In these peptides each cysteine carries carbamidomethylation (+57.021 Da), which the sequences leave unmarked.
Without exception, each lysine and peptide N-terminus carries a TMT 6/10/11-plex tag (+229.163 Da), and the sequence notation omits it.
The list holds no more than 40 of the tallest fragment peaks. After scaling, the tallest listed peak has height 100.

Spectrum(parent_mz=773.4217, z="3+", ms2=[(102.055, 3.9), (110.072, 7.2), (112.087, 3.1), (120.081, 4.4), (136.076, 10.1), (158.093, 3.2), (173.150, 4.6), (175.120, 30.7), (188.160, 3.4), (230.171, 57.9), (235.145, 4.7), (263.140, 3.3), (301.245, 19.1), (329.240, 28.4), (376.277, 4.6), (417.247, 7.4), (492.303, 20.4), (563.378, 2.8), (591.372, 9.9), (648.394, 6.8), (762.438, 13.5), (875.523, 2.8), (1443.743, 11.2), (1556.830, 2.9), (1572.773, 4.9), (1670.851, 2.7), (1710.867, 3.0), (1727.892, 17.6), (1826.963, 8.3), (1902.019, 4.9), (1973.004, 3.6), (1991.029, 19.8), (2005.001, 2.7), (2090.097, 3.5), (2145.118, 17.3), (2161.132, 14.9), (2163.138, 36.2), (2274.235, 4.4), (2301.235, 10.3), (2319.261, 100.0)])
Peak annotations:
ion	m/z
y1	175.120
y3	417.247
y11	1443.743
y12	1556.830
y14	1727.892
y15	1826.963
b1	329.240
b2	492.303
b3	591.372
b4	648.394
b5	762.438
b6	875.523
b14	1902.019
y1-NH3	158.093
y14-NH3	1710.867
y16-NH3	1973.004
a1	301.245
a3	563.378
int. YV-CO	235.145
int. YV	263.140
imm. E	102.055
imm. R-NH3	112.087
imm. Y	136.076
intact tag	230.171
Leading candidate: VYVGNLGNNGN(-nh3)KTELER (confidence 25%); alternatively VYVGNLGNN(-nh3)GNKTELER (confidence 25%); alternatively VYVGNLGN(-nh3)NGNKTELER (confidence 25%)
Localization is not certain.
Neutral mass: 2317.243 Da

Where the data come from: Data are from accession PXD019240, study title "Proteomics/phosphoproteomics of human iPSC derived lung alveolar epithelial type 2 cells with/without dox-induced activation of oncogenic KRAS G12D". Taxon: Homo sapiens. Sample details: strain: iPSC line with NKX2-1 GFP and SFTPC tdTomato reporters; material: iPSC-derived alveolar epithelial type 2 cells; genotype: doxycycline-inducible KRAS G12D in AAVS1; extract: whole proteome; tmt mix: doxycycline vs vehicle. The protease used was trypsin. Spectrometer: Q Exactive HF-X. These are deconvoluted peaks, so an ion of higher charge, the precursor included, can appear at its 1+ m/z.